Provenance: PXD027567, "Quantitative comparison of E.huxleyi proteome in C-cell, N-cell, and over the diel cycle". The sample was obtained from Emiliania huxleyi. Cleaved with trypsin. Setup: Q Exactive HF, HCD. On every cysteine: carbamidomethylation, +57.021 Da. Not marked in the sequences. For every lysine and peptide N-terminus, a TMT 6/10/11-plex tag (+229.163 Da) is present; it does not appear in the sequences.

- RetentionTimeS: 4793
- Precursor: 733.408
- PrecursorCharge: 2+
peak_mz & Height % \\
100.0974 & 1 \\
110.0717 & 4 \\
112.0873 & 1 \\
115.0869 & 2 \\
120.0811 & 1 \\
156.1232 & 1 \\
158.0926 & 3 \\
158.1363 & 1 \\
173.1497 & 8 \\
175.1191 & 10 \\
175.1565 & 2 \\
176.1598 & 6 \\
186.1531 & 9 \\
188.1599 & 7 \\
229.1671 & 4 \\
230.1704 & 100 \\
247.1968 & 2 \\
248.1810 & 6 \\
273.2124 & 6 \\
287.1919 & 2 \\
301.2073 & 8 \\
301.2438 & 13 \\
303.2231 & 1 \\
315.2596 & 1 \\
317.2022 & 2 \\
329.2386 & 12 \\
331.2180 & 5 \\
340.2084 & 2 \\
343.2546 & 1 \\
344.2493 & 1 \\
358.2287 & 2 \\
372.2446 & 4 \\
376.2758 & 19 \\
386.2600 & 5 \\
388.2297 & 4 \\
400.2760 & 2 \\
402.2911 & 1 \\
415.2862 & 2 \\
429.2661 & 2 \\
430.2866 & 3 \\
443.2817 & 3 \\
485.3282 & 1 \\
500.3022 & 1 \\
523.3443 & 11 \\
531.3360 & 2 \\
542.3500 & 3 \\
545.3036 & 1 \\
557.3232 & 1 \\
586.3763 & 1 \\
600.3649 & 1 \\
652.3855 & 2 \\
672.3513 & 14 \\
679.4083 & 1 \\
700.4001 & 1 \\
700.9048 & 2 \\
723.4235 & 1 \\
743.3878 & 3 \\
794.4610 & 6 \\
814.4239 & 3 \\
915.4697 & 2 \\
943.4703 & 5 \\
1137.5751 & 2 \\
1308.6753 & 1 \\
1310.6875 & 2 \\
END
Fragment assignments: 376.2758 is y1, 523.3443 is y2, 652.3855 is y3, 723.4235 is y4, 794.4610 is y5, 1137.5751 is y10, 329.2386 is b1, 386.2600 is b2, 443.2817 is b3, 500.3022 is b4, 557.3232 is b5, 672.3513 is b6, 743.3878 is b7, 814.4239 is b8, 943.4703 is b9, 301.2438 is a1, 415.2862 is a3, 915.4697 is a9, 120.0811 is immonium F, 230.1704 is intact tag
Rank 1: VGGGGDAAEFK
Probability correct: 99%
Modified residues: only the fixed ones | Share of listed intensity explained: 61% | Cleavages seen: 10 of 10 | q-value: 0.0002 | Observed mass: 1464.801 Da